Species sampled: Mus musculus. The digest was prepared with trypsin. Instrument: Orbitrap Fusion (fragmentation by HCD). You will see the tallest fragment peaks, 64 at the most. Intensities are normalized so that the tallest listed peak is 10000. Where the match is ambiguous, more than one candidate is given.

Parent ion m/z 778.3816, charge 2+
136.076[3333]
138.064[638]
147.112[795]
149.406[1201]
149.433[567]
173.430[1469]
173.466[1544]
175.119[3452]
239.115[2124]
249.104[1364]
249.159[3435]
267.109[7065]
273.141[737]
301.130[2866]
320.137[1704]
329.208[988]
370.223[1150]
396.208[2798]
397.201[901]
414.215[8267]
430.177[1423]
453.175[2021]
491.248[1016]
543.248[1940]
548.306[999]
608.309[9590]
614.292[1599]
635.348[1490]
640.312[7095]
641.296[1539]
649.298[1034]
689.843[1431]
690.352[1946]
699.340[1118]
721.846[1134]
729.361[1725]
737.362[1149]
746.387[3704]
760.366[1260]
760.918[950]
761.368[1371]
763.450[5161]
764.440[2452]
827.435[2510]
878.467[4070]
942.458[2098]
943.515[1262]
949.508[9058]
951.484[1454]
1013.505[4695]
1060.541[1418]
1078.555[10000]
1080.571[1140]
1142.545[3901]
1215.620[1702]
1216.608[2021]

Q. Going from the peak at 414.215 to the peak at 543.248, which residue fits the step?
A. They sit 129.033 apart, and that matches glutamate (E) (residue mass 129.043).

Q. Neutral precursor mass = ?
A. Neutral mass = 2 × (m/z − 1.00728) = 1554.749 Da.

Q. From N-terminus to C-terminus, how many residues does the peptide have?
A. Peptide length = 12 residues.

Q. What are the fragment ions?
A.
- 175.119: y(1)
- 699.340: y(5)
- 827.435: y(6)
- 942.458: y(7)
- 1013.505: y(8)
- 1142.545: y(9)
- 640.312: y(10) 2+
- 721.846: y(11) 2+
- 414.215: b(3)
- 543.248: b(4)
- 614.292: b(5)
- 635.348: y(5)-CH4SO
- 878.467: y(7)-CH4SO
- 949.508: y(8)-CH4SO
- 1078.555: y(9)-CH4SO
- 608.309: y(10)-CH4SO 2+
- 689.843: y(11)-CH4SO 2+
- 396.208: b(3)-H2O
- 249.159: a(2)
- 136.076: Y immonium

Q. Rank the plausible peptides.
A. LYHEADKTYM[+15.9949]LR [99%]